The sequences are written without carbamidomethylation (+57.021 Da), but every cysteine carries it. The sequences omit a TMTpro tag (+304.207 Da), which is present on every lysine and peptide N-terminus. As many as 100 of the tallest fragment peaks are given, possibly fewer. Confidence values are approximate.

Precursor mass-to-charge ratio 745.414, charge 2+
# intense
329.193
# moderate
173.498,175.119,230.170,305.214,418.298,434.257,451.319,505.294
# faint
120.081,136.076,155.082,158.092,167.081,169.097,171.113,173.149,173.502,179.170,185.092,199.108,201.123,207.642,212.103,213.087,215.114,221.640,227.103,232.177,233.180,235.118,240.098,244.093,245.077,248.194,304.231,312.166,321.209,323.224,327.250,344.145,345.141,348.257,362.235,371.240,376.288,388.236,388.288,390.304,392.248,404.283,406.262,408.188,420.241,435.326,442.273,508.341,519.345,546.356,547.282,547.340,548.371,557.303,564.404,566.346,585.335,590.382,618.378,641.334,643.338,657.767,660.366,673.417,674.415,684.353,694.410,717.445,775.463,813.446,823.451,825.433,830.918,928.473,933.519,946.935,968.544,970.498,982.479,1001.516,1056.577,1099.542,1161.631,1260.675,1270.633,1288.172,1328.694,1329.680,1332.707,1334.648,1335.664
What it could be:
- EAIVTDLDPGR (0.95)
Calculated mass: 1488.8109 Da
Cleavages seen: 7 of 10
Measured neutral mass: 1488.813 Da
Order not fixed by the main ion series: T5-D6, L7-D8, P9-G10
Peak annotations:
* 155.082 = internal-PG
* 158.092 = y1-NH3+
* 175.119 = y1+
* 185.092 = internal-DP-CO
* 201.123 = internal-VT
* 213.087 = internal-DP
* 215.114 = y2-NH3+
* 305.214 = intact tag
* 312.166 = y3-NH3+
* 329.193 = y3+
* 344.145 = internal-DLD
* 406.262 = a1+
* 434.257 = b1+
* 505.294 = b2+
* 557.303 = y5+
* 590.382 = a3+
* 618.378 = b3+
* 717.445 = b4+
* 933.519 = b6+
* 1056.577 = y10+
* 1161.631 = b8+

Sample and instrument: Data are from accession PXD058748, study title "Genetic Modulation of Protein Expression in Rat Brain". The sample comes from Rattus norvegicus. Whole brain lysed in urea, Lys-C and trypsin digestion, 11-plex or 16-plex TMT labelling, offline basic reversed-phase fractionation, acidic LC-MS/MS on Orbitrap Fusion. Sample details: material: whole brain. Digestion enzyme: trypsin. Acquired on Orbitrap Fusion with HCD.